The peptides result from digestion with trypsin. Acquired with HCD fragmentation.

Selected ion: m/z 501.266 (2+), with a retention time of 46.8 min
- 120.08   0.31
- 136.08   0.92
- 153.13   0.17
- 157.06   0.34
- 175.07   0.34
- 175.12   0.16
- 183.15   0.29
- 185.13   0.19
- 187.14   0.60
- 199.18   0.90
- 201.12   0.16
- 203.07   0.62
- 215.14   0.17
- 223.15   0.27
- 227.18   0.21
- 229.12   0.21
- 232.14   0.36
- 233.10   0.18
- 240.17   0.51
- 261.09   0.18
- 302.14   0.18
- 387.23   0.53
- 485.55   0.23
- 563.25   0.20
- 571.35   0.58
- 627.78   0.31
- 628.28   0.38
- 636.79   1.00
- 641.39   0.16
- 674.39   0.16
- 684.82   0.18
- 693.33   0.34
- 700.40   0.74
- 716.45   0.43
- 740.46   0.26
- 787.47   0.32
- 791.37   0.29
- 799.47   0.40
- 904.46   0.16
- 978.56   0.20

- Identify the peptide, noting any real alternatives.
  {"SDVEAIFSK(+6.02)": 0.99}

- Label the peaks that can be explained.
  120.08 = F immonium; 153.13 = y1; 175.07 = a2; 203.07 = b2; 240.17 = y2; 302.14 = b3; 387.23 = y3; 571.35 = y5; 700.40 = y6; 799.47 = y7

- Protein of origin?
  Heterogeneous nuclear ribonucleoprotein C-like 1 (HNRNPCL1, O60812), residues 31 to 39 (not unique: other genes encoding it, 3).

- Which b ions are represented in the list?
  b2 and b3.